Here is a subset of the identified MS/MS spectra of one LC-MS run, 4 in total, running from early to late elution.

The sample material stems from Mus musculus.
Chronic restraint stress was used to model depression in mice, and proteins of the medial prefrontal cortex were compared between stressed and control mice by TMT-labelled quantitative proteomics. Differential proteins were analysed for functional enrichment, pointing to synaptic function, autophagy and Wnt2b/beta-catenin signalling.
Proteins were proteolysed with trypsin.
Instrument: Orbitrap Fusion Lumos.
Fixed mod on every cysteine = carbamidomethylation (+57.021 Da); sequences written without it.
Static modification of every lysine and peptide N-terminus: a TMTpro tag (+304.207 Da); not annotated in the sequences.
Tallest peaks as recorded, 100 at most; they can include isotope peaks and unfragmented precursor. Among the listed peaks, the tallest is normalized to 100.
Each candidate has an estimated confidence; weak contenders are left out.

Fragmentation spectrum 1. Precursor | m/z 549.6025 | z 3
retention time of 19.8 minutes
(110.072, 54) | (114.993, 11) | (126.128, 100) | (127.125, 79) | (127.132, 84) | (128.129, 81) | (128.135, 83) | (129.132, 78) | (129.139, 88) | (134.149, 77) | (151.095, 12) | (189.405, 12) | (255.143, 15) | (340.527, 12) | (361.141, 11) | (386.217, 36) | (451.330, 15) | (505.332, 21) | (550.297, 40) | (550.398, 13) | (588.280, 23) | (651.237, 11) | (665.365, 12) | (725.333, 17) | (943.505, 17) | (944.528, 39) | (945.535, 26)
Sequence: SLCQEHSDGGPR
Confidence in the match: very likely, 90%
Monoisotopic mass: 1645.7803 Da | Share of listed intensity explained: 79% | Taxon: Mus musculus | Precursor neutral mass: 1645.786 Da | Stretches of unproven order: S1-L2, Q4-E5, S7-D8, G9-R12
Peaks accounted for:
386.217 y4
588.280 y6
725.333 y7
505.332 b2
665.365 b3
255.143 y2-17
110.072 imm(H)
126.128 tag reporter
127.125 tag reporter
127.132 tag reporter
128.129 tag reporter
128.135 tag reporter
129.132 tag reporter
129.139 tag reporter
134.149 tag reporter

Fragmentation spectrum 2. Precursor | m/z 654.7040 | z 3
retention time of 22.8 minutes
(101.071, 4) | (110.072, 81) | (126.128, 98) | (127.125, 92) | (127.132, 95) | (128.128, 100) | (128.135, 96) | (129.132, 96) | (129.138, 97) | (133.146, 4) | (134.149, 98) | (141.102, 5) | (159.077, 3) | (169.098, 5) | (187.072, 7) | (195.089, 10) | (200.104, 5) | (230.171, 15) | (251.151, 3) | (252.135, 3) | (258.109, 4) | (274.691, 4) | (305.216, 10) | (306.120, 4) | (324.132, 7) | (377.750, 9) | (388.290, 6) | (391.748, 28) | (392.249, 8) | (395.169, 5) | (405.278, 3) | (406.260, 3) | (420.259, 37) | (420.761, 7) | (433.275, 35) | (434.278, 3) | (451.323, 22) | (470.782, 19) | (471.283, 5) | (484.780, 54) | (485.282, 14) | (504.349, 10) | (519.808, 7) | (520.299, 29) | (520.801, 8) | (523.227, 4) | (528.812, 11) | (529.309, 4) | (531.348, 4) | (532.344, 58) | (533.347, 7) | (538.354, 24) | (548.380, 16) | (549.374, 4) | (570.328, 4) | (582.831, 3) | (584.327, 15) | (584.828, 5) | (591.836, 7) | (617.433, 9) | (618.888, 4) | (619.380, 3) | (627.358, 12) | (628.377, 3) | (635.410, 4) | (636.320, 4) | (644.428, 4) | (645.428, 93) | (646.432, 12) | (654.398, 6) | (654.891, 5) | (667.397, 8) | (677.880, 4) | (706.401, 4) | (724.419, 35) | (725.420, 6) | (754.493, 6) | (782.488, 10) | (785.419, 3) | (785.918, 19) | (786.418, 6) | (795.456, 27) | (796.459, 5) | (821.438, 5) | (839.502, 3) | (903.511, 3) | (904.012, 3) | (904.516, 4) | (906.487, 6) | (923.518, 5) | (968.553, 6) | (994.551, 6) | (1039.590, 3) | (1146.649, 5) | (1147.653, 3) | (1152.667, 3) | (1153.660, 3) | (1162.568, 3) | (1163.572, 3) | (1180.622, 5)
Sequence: QVLHGEAQAGESK
Confidence in the match: near certain, 99%
Monoisotopic mass: 1961.0827 Da | Share of listed intensity explained: 86% | Taxon: Mus musculus | Precursor neutral mass: 1961.090 Da | Stretches of unproven order: none
Peaks accounted for:
451.323 y1
538.354 y2
667.397 y3
724.419 y4
795.456 y5
923.518 y6
994.551 y7
1180.622 y9
433.275 b1
532.344 b2
645.428 b3
782.488 b4
391.748 b4^2
839.502 b5
420.259 b5^2
968.553 b6
484.780 b6^2
1039.590 b7
520.299 b7^2
584.327 b8^2
906.487 y6-17
405.278 a1
504.349 a2
617.433 a3
754.493 a4
159.077 internal-GE-28
187.072 internal-GE
195.089 internal-HG
200.104 internal-AQ
251.151 internal-LH
258.109 internal-GEA
306.120 internal-HGE-18
324.132 internal-HGE
395.169 internal-HGEA
101.071 imm(Q)
110.072 imm(H)
305.216 intact tag
126.128 tag reporter
127.125 tag reporter
127.132 tag reporter
128.128 tag reporter
128.135 tag reporter
129.132 tag reporter
129.138 tag reporter
133.146 tag reporter
134.149 tag reporter
392.249 b4^2 M+1
420.761 b5^2 M+1
434.278 b1 M+1
485.282 b6^2 M+1
520.801 b7^2 M+1
533.347 b2 M+1
584.828 b8^2 M+1
646.432 b3 M+1
725.420 y4 M+1
796.459 y5 M+1

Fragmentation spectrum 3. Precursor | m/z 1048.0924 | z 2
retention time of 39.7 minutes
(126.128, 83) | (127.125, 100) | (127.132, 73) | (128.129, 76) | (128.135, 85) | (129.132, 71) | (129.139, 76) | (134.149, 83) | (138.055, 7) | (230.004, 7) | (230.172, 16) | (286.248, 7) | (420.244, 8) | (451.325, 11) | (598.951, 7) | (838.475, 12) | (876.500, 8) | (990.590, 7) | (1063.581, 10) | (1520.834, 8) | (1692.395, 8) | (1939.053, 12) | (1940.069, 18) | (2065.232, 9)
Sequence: DTLELRPAEWEK
Confidence in the match: very likely, 90%
Monoisotopic mass: 2094.1607 Da | Share of listed intensity explained: 87% | Precursor neutral mass: 2094.170 Da | Stretches of unproven order: T2-L5, P7-E11
Peaks accounted for:
451.325 y1
1063.581 y6
838.475 y11^2
420.244 b1
876.500 b5
126.128 tag reporter
127.125 tag reporter
127.132 tag reporter
128.129 tag reporter
128.135 tag reporter
129.132 tag reporter
129.139 tag reporter
134.149 tag reporter

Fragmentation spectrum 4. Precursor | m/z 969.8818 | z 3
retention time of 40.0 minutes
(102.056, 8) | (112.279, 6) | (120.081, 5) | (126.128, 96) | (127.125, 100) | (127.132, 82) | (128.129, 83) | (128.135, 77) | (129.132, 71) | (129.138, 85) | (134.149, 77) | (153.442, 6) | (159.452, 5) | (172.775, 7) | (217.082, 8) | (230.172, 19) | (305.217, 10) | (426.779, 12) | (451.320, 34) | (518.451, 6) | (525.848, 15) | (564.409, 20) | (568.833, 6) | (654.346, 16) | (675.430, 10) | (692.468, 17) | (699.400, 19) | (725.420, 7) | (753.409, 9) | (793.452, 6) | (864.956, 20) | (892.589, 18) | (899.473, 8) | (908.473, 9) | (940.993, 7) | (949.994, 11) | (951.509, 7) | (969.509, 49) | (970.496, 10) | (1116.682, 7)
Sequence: KDVVMTDSEDSTVSIQIK
Confidence in the match: near certain, 99%
Monoisotopic mass: 2906.6092 Da | Share of listed intensity explained: 82% | Taxon: Mus musculus | Precursor neutral mass: 2906.624 Da | Stretches of unproven order: K1-D2, M5-D7, S8-D10, T12-V13, S14-I15
Peaks accounted for:
451.320 y1
564.409 y2
692.468 y3
892.589 y5
426.779 b2^2
525.848 b4^2
699.400 b7^2
864.956 b10^2
908.473 b11^2
899.473 b11-18^2
949.994 b12-18^2
217.082 internal-TD
102.056 imm(E)
305.217 intact tag
126.128 tag reporter
127.125 tag reporter
127.132 tag reporter
128.129 tag reporter
128.135 tag reporter
129.132 tag reporter
129.138 tag reporter
134.149 tag reporter